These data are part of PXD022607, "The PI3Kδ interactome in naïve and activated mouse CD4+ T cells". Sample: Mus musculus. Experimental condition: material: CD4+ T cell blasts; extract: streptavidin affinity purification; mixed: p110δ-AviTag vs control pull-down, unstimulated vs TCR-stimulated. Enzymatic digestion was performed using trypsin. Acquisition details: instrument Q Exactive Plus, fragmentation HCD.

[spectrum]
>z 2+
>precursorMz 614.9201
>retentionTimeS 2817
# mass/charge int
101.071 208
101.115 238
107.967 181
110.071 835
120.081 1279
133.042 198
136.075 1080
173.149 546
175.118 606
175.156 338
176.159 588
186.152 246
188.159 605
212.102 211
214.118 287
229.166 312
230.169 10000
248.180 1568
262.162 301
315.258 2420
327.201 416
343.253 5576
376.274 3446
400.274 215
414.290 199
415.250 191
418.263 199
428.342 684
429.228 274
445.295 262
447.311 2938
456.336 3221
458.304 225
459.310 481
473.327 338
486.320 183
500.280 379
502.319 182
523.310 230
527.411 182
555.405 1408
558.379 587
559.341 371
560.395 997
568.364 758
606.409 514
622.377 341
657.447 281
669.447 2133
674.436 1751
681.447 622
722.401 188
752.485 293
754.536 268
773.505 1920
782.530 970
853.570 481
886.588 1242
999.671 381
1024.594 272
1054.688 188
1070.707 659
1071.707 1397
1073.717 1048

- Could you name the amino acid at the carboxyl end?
  Lysine, symbol K.

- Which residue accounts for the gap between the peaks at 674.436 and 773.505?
  Subtraction gives 99.069, which matches the residue mass of valine (V) (99.068).

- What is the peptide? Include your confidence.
  1) [TMT6plex]-LIVNIAK[TMT6plex] 99%

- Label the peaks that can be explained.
  y1: 376.274
y2: 447.311
y3: 560.395
y4: 674.436
y5: 773.505
y6: 886.588
b1: 343.253
b2: 456.336
b3: 555.405
b4: 669.447
b5: 782.530
b6: 853.570
a1: 315.258
a2: 428.342
a3: 527.411
a5: 754.536
precursor-NH3++: 606.409
internal VN: 214.118
internal IVN: 327.201
whole tag: 230.169

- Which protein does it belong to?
  Kinesin-like protein KIF14 (Kif14, L0N7N1), residues 735 to 741.

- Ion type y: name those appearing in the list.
  y1, y2, y3, y4, y5 and y6.

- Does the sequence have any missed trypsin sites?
  No, none.